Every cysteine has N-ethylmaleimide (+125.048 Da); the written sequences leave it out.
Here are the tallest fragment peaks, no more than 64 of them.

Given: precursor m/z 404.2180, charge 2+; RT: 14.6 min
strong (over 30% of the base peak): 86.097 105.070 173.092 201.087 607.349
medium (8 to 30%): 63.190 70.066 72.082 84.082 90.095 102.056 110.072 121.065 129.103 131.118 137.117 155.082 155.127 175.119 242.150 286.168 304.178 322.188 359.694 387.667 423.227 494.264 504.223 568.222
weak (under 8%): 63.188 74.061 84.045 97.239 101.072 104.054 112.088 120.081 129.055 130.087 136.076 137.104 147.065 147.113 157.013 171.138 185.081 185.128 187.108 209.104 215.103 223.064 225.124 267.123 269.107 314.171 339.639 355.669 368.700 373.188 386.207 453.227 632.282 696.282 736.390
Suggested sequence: AELAHMK[+8.0142]
Chance of being right: 0.99
Mods: a heavy SILAC label on K7; Elemental formula: C28[13C]6H58N8[15N]2O10S; Precursor error: +1.8 ppm; Explained intensity: 59%; Bonds covered: 6 of 6; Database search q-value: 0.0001; Measured neutral mass: 806.421 Da; Residues whose order the peaks leave open: none
Peak annotations:
84.045  E-H2O immonium
86.097  L/I immonium
102.056  E immonium
104.054  M immonium
110.072  H immonium
137.117  y1-H2O
155.127  y1
173.092  a2
185.128  internal LA
201.087  b2
209.104  internal AH
269.107  internal HM
286.168  y2
304.178  y5²⁺
314.171  b3
322.188  internal LAH
359.694  y6-H2O²⁺
368.700  y6²⁺
423.227  y3
453.227  internal LAHM
494.264  y4
607.349  y5
736.390  y6

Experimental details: The analysed material came from Drosophila melanogaster. Digest: trypsin. Spectra were recorded on Q Exactive Plus using HCD fragmentation.